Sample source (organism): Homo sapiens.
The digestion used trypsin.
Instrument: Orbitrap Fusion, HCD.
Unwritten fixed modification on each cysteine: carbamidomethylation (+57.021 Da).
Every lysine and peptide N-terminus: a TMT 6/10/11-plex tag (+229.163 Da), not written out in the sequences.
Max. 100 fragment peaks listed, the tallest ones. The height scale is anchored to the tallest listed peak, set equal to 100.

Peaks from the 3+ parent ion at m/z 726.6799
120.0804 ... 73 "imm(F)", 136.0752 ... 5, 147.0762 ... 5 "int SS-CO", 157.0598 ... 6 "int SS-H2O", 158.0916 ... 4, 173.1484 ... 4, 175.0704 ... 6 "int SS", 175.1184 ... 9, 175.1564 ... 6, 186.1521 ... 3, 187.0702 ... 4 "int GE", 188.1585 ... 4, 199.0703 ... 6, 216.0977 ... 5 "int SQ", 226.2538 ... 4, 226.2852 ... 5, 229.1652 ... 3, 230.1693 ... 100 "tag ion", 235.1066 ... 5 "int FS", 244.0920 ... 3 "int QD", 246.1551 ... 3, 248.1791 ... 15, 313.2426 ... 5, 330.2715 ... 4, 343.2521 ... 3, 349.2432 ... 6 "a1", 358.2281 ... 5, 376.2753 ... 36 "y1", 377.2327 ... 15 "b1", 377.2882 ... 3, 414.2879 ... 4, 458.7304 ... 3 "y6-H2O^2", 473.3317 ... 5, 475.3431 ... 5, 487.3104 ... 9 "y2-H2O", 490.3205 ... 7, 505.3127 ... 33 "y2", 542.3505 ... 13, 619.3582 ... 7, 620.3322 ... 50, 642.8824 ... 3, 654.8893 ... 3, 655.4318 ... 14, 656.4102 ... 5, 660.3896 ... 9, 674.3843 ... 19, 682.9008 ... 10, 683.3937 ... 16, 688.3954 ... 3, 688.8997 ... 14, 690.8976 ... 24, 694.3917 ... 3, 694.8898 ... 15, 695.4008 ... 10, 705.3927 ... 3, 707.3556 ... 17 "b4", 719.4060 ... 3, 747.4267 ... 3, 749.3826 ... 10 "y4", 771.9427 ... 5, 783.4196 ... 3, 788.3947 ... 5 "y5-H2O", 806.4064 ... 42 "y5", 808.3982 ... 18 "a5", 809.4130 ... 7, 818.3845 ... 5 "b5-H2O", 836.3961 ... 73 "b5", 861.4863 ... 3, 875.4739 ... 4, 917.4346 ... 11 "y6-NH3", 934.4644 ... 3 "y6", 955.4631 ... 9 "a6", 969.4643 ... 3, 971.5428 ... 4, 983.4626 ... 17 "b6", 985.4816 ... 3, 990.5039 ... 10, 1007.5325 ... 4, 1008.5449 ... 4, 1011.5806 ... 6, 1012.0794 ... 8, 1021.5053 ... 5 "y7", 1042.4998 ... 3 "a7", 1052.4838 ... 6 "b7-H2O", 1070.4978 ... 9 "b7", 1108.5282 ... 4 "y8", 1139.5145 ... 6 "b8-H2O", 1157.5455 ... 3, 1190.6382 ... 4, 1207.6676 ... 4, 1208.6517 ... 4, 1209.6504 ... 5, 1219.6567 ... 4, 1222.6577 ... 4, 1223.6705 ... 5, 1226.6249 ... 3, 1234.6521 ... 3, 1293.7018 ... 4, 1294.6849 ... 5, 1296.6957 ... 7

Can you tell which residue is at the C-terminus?
The residue is lysine (K).

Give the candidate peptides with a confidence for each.
FQDSEFSSSQGEDEK (0.99)

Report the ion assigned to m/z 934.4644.
m/z 934.4644 corresponds to y6, i.e. the last 6 residues (QGEDEK), charge 1+.

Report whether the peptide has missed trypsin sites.
No missed sites.

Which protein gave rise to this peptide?
Soluble lamin-associated protein of 75 kDa (FAM169A, Q9Y6X4), residues 342 to 356.